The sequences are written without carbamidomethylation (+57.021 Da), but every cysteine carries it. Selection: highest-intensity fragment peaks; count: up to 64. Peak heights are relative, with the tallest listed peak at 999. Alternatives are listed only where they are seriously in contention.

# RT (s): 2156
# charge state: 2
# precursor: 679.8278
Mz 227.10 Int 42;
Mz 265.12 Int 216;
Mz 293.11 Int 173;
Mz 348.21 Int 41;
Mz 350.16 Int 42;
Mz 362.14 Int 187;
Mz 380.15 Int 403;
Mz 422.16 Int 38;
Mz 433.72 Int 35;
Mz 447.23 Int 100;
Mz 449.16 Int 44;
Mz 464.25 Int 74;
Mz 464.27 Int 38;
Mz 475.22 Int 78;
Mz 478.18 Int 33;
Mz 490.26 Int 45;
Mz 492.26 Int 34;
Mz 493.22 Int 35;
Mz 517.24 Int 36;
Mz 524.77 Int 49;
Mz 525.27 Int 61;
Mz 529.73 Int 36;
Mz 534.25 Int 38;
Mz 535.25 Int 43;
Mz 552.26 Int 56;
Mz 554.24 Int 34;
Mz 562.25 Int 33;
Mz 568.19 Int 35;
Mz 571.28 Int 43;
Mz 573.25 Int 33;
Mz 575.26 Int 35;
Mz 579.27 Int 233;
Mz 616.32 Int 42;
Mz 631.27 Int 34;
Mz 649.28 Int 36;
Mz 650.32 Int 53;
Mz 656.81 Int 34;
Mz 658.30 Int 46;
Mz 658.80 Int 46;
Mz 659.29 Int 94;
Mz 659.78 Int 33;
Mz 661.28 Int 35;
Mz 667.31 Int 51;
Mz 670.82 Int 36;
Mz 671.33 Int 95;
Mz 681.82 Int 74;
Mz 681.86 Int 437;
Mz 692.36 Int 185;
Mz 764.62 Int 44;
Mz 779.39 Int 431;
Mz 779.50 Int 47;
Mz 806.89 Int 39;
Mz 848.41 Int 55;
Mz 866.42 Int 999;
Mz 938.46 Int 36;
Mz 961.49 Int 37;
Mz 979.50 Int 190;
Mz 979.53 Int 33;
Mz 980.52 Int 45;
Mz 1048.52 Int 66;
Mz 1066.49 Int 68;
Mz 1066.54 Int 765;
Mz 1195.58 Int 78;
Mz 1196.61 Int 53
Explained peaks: 464.25 [y4] | 579.27 [y5 +D] | 692.36 [y6 +L] | 779.39 [y7 +S] | 866.42 [y8 +S] | 433.72 [y8^2+] | 979.50 [y9 +L] | 490.26 [y9^2+] | 1066.54 [y10 +S] | 1195.58 [y11 +E] | 293.11 [b2 +YE] | 380.15 [b3 +S] | 848.41 [y8-H2O] | 961.49 [y9-H2O] | 1048.52 [y10-H2O] | 524.77 [y10-H2O^2+] | 362.14 [b3-H2O] | 475.22 [b4-H2O] | 562.25 [b5-H2O] | 649.28 [b6-H2O] | 265.12 [a2] | 670.82 [precursor-H2O^2+] | 525.27 [y10-H2O^2+ 13C]
Peptide: YESLSSLDSTTR
Confidence: very strong
Modifications: none | Elemental formula: C56H91N15O24 | Monoisotopic mass: 1357.6361 Da | Mass error: +3.6 ppm | Bonds covered: 8 of 11 | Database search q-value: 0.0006 | Order not shown by the fragments: S9-R12

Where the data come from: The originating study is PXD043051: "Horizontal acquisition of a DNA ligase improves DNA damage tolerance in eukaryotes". The sample originates from Adineta vaga. Conditions of this sample: material: whole animal soluble protein extract. For digestion, trypsin was used. Data were collected on timsTOF Pro.